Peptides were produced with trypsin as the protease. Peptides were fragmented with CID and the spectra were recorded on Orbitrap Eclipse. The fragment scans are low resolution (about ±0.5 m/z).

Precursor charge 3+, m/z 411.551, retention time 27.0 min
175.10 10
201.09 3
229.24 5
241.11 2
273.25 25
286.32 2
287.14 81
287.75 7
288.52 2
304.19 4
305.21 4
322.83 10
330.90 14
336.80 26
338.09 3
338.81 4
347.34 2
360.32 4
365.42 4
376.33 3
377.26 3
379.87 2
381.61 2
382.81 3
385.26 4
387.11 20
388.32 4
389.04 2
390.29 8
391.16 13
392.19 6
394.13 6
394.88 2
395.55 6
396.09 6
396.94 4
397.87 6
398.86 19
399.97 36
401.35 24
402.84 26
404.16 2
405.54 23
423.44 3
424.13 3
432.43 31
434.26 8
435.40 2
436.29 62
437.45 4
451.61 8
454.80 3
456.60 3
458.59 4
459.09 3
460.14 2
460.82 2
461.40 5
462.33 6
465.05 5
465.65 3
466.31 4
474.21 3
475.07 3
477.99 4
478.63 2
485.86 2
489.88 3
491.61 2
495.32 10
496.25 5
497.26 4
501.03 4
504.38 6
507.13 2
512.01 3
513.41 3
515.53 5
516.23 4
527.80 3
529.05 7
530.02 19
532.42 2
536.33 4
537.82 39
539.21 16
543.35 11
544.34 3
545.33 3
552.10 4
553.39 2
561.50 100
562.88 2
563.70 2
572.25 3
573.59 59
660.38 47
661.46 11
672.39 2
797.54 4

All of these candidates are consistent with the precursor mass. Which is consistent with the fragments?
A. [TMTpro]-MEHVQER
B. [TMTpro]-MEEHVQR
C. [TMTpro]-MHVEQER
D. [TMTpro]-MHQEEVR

Selected: C, [TMTpro]-MHVEQER. Matching b and y ions: 9 for A, 7 for B, 16 for C and 11 for D.

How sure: almost certain, 99%
Ions assigned:
175.10: y_1
304.19: y_2
330.90: y_5++
336.80: b_3++
401.35: b_4++
432.43: y_3
436.29: b_1
437.45: b_1 isotope
530.02: b_6++
543.35: y_4-H2O
544.34: y_4-H2O isotope
561.50: y_4
573.59: b_2
660.38: y_5
661.46: y_5 isotope
797.54: y_6